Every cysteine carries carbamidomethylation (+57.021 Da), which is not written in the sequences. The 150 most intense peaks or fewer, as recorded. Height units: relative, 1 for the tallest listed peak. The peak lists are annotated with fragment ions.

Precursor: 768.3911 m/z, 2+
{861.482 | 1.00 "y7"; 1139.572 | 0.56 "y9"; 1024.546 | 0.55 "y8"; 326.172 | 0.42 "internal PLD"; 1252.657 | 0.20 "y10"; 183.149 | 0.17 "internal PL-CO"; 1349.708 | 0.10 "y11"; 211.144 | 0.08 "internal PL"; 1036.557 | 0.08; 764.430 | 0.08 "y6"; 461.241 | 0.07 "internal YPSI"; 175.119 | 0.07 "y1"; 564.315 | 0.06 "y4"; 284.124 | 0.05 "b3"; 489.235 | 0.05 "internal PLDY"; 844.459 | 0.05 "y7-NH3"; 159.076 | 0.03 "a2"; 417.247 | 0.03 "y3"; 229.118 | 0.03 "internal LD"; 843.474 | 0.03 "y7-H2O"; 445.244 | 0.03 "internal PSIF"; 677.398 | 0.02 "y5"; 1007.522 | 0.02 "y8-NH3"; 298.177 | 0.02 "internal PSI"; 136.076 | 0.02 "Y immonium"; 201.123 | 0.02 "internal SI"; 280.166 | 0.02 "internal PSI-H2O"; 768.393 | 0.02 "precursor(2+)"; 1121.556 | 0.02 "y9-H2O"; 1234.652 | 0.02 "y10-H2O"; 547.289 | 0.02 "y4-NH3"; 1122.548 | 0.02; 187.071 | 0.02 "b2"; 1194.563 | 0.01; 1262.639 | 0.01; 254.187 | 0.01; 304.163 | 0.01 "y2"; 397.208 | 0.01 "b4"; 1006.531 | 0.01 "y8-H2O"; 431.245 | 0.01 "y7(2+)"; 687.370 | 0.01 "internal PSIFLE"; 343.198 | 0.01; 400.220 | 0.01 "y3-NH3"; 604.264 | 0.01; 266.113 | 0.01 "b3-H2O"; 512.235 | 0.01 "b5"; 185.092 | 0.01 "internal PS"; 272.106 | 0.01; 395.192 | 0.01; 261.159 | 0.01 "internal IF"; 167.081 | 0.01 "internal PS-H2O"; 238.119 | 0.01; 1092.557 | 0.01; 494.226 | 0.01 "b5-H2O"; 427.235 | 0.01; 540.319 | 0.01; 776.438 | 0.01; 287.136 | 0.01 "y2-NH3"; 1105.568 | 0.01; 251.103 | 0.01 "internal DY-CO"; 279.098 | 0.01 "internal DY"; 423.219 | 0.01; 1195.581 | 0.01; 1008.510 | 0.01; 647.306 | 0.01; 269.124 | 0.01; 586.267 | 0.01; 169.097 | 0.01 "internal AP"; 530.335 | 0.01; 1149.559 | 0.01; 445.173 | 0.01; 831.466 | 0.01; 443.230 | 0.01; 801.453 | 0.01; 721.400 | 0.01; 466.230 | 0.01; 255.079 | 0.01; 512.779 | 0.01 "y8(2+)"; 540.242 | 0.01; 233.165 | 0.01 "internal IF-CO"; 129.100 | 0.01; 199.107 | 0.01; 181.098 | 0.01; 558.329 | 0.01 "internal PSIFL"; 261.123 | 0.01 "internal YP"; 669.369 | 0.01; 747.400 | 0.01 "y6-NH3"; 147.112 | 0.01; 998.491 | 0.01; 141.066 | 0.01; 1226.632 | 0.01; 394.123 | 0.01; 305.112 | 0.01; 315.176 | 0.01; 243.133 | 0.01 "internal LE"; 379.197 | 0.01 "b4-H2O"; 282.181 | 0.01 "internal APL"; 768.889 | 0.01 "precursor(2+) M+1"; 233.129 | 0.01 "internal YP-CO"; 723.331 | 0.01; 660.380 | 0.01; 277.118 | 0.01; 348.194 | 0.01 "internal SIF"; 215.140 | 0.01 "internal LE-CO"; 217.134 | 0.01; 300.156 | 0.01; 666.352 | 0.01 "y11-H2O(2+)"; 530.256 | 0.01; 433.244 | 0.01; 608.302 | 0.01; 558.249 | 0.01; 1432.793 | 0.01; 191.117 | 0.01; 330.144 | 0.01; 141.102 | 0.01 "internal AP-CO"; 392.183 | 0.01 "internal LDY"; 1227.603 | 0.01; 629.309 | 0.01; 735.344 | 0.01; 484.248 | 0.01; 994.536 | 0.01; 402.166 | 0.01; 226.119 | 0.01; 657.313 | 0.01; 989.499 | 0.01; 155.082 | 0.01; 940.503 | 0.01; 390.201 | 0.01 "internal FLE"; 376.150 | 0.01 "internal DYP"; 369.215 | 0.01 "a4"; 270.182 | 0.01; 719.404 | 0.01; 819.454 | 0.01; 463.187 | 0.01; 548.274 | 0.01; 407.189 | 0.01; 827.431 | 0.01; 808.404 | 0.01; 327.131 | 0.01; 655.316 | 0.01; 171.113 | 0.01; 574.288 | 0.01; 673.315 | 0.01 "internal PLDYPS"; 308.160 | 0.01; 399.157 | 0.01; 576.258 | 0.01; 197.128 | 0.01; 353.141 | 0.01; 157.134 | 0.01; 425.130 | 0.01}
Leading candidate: DAPLDYPSIFLER
Confidence in the match: 99%
Modified residues: none
Calculated monoisotopic mass: 1534.7668 Da
Mass error: +0.6 ppm
Matched intensity: 89%
Bond coverage: 11 of 12
Precursor neutral mass: 1534.768 Da
Order not shown by the fragments: D1-A2

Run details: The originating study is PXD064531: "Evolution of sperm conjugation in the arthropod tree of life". Sample details: organism: Cuerna striata; material: spermatostyles (pooled from several males); extract: SDS-PAGE gel slice, in-gel tryptic digest; fraction: gel slice 2. The digesting enzyme was trypsin. Acquisition instrument: Orbitrap Fusion Lumos.